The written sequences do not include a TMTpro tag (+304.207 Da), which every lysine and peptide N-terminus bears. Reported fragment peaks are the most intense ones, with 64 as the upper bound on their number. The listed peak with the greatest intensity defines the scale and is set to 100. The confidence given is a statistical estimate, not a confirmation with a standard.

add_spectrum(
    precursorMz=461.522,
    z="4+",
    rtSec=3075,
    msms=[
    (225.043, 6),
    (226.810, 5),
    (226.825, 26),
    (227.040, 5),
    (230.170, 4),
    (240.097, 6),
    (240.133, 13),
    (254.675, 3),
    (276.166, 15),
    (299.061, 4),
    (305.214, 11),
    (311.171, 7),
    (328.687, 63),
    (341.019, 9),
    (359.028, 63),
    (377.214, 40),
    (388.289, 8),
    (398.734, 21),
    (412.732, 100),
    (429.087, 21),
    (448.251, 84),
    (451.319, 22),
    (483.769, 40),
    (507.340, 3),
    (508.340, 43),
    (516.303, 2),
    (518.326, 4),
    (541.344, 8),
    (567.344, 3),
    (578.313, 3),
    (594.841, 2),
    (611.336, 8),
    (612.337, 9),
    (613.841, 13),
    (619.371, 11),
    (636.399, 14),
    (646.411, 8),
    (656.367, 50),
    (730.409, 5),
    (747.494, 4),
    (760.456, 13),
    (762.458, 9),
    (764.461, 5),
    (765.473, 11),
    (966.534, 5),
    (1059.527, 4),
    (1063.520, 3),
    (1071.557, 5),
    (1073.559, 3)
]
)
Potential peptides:
* HVDPAAAIQQGK (secure)
Modified residues: only the fixed ones
Bonds covered: 10 of 11
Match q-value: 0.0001
Observed mass: 1842.059 Da
Order not shown by the fragments: H1-V2
Identified fragments: y1 451.319, y2 508.340, y2^2+ 254.675, y3 636.399, y4 764.461, b2 541.344, b3 656.367, b3^2+ 328.687, b4^2+ 377.214, b5^2+ 412.732, b6^2+ 448.251, b7 966.534, b7^2+ 483.769, y3-NH3 619.371, internal-PAA 240.133, internal-PAAA 311.171, intact tag 305.214

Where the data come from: Enzyme used for proteolysis: trypsin. Spectrometer: Orbitrap Fusion Lumos.